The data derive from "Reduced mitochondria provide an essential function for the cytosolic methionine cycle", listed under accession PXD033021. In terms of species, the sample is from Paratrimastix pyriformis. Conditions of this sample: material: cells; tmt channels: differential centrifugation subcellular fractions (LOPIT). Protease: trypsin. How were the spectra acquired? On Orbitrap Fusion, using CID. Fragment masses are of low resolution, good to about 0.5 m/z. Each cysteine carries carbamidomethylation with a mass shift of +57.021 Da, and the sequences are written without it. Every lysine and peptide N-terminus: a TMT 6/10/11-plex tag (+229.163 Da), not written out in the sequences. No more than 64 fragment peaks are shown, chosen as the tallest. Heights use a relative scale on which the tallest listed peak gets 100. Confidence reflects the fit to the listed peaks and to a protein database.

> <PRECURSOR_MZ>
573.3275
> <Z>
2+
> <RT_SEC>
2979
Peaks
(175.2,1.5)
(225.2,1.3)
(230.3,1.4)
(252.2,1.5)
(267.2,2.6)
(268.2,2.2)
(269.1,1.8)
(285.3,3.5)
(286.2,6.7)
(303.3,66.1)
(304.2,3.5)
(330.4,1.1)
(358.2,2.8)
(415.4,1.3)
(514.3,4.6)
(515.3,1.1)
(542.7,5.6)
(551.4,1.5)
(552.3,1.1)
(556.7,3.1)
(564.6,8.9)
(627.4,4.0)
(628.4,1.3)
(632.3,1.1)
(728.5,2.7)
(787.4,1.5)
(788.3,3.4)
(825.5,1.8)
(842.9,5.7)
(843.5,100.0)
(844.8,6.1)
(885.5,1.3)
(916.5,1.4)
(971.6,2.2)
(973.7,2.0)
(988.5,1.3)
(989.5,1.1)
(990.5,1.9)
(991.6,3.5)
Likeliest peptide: QGVLTN[Deamidated]QR (99%)
PTMs: deamidation on N6; Formula: C45[13C]4H85N14[15N]O16; Precursor mass error: +0.1 ppm; Share of listed intensity explained: 78%; From protein: 40S ribosomal protein S6 (PAPYR_10162, A0ABQ8UC79); Residues: 65-72; Neutral mass: 1144.640 Da
Annotated peaks:
285.3 → y2-H2O
286.2 → y2-NH3
303.3 → y2
358.2 → b1
514.3 → b3
515.3 → b3 13C
564.6 → prec-H2O²⁺
627.4 → b4
628.4 → b4 13C
728.5 → b5
788.3 → y7
843.5 → b6
971.6 → b7